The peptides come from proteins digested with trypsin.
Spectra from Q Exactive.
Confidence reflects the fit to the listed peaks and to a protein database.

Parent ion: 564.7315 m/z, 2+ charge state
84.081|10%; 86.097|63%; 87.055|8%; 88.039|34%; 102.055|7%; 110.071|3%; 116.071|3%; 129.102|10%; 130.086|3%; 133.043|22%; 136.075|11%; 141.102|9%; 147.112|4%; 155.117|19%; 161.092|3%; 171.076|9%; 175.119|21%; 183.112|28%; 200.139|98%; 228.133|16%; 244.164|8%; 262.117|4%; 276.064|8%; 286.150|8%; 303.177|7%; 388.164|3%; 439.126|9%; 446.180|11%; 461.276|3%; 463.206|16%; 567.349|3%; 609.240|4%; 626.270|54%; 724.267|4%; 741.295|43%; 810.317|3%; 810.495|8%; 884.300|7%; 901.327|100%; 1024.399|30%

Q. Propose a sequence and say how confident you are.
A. NLC[+57.0215]DYC[+57.0215]QR
Confidence in the match: 0.99

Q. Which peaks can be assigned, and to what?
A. {"901.33": "y6", "200.14": "a2", "86.10": "imm(L/I)", "626.27": "y4", "741.30": "y5", "88.04": "imm(D)", "133.04": "imm(C(cam))", "175.12": "y1", "463.21": "y3", "228.13": "b2", "136.08": "imm(Y)", "446.18": "y3-NH3", "439.13": "internal C[+57.0215]DY", "276.06": "internal C[+57.0215]D", "286.15": "y2-NH3", "87.06": "a1", "303.18": "y2", "884.30": "y6-NH3", "609.24": "y4-NH3", "724.27": "y5-NH3", "388.16": "b3"}

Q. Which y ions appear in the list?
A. y1, y2, y3, y4, y5 and y6.

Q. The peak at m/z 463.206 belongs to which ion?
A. The peak at m/z 463.206 is assigned to y3, which represents the last 3 residues (CQR), charge 1+.